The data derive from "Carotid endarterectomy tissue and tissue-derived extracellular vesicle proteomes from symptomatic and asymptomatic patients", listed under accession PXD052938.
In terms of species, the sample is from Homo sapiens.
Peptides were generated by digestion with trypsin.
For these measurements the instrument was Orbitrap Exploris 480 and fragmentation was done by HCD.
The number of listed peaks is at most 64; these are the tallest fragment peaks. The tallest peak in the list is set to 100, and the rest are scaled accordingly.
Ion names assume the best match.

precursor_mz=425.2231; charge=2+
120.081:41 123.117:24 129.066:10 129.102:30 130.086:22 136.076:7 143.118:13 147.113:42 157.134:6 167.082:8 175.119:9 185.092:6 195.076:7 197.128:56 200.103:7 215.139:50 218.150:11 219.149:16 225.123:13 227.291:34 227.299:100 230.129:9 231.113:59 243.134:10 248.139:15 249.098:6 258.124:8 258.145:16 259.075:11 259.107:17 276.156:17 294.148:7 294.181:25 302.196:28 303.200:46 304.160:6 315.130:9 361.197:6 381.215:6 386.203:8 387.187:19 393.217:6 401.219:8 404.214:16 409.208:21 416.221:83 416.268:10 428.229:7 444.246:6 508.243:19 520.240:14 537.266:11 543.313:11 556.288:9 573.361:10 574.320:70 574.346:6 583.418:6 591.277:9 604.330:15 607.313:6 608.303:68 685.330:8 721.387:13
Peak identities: 129.102: y1-H2O; 130.086: y1-NH3; 147.113: y1; 215.139: a2; 225.123: b2-H2O; 243.134: b2; 294.148: y2; 304.160: y5^2+; 393.217: y3; 416.221: prec-H2O^2+; 444.246: y4-CH4SO; 508.243: y4; 543.313: y5-CH4SO; 607.313: y5
Likeliest peptide: ELVDVM(+15.99)K, 90% or QFGLQEK, 5%
The fragments do not clearly separate these candidates.
Elemental formula: C36H64N8O13S | Theoretical neutral mass: 848.4314 Da | Precursor mass error: +0.3 ppm | Taxon: Homo sapiens | Precursor neutral mass: 848.432 Da | Residues whose order the peaks leave open: E1-L2